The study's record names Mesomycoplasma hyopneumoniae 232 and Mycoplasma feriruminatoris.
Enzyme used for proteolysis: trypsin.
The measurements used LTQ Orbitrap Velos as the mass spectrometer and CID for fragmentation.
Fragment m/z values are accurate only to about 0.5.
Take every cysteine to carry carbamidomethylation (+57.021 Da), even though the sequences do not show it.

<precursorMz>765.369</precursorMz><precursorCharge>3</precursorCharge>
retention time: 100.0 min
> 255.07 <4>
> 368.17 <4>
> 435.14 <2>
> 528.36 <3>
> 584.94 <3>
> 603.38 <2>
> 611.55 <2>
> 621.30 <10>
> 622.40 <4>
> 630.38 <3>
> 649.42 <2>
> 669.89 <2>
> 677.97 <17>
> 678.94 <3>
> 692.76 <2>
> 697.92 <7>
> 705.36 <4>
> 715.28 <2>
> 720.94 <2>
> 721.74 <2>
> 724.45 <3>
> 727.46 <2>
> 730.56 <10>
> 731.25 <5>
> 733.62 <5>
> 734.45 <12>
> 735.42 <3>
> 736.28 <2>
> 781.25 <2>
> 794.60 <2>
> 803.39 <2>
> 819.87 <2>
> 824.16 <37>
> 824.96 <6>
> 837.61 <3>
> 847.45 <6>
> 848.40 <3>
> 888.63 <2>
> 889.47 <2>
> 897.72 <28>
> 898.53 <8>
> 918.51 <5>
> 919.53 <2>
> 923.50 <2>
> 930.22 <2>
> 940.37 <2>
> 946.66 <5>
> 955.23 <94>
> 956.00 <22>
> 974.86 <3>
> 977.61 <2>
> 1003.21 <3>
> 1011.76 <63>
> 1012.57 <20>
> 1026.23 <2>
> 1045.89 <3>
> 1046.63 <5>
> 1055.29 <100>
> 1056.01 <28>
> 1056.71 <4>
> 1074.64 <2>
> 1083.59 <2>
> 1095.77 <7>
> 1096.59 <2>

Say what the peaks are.
y5 at 435.14; y7 at 621.30; y8 at 734.45; y9 at 847.45; y10 at 918.51; y11 2+ at 528.36; y12 2+ at 584.94; y13 2+ at 649.42; y14 2+ at 677.97; y16 2+ at 824.16; y17 2+ at 897.72; y18 2+ at 955.23; y19 2+ at 1011.76; y20 2+ at 1055.29; b8 at 940.37; b13 2+ at 724.45; b15 2+ at 837.61; b3-H2O at 255.07; b6-H2O at 630.38; y7 isotope at 622.40; y8 isotope at 735.42; y9 isotope at 848.40; y10 isotope at 919.53

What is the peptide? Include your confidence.
NASIDFYEGEIHALIGESGSGK - high

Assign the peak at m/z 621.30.
For m/z 621.30, the assignment is y7: the last 7 residues (GESGSGK), charge 1+.

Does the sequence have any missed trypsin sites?
Missed sites: 0.